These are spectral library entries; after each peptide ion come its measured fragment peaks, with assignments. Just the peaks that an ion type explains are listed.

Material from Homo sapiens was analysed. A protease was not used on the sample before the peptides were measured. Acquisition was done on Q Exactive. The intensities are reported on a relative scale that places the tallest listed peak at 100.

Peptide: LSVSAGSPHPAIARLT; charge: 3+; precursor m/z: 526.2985
110.071 3 immonium H
159.113 11 internal SV-CO
173.128 13 a(2)
187.107 4 internal SV
201.124 18 b(2)
207.124 3 internal PH-CO
235.118 17 internal PH
282.182 9 b(3)-H2O
387.227 3 b(4)
430.758 3 y(8)-H2O^2+
439.760 3 y(8)^2+
460.290 3 y(4)
488.291 9 y(9)^2+
551.309 3 y(11)-H2O^2+
595.835 16 y(12)^2+
732.398 15 y(15)^2+
741.459 71 y(7)
878.523 6 y(8)
975.568 19 y(9)
1119.625 21 y(11)
1259.687 8 y(13)-H2O
1277.698 100 y(13)
1376.762 33 y(14)
ID confidence: 99%

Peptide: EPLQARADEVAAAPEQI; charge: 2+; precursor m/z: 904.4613
199.107 5 a(2)
227.102 17 b(2)
242.150 16 y(2)-H2O
243.133 13 y(2)-NH3
260.160 20 y(2)
355.161 35 internal PEQ
468.245 4 b(4)
469.229 10 y(4)-NH3
486.255 85 y(4)
557.294 16 y(5)
626.321 5 b(12)^2+
881.442 6 b(8)
992.472 3 b(9)-H2O
1109.542 6 b(10)
1162.574 7 b(11)-H2O
1180.574 7 b(11)
1251.632 31 b(12)
1304.662 25 b(13)-H2O
1322.665 100 b(13)
1548.738 7 b(15)
ID confidence: 98%